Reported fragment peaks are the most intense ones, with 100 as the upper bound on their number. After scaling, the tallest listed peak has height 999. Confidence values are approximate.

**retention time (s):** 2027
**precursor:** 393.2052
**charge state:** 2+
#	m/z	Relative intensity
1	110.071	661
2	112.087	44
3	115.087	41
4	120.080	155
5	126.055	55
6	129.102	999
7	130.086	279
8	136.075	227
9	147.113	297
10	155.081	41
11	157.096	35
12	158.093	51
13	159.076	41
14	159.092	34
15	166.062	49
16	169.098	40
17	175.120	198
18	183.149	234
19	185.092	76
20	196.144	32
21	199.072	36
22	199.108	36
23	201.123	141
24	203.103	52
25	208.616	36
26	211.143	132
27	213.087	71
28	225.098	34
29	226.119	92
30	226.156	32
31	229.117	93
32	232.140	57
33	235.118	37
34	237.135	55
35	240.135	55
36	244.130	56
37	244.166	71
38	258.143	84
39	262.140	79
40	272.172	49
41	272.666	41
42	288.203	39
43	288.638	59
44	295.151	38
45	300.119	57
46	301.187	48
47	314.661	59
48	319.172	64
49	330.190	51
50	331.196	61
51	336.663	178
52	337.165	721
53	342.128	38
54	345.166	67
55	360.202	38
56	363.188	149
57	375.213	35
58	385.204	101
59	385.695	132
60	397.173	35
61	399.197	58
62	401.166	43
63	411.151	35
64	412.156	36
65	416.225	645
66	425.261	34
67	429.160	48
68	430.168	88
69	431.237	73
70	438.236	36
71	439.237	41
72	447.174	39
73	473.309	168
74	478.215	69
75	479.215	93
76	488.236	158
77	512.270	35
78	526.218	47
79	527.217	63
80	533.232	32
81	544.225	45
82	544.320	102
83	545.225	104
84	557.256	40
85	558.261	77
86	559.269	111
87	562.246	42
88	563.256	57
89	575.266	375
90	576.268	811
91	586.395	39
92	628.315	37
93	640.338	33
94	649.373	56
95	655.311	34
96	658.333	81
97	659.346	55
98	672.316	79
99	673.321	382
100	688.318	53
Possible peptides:
* IPPDSEK, probability 0.50
* LPPDSEK, probability 0.50
What each peak is (top candidate):
129.102,y1-H2O
130.086,y1-NH3
147.113,y1
183.149,a2
211.143,b2
258.143,y2-H2O
336.663,y6^2
363.188,y3
478.215,y4
557.256,y5-H2O
575.266,y5
672.316,y6

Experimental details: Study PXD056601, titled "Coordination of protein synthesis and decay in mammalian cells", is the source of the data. The sample analysed here came from Mus musculus. The protein sample was treated with trypsin for digestion. Spectra from Orbitrap Exploris 480, fragmentation method HCD.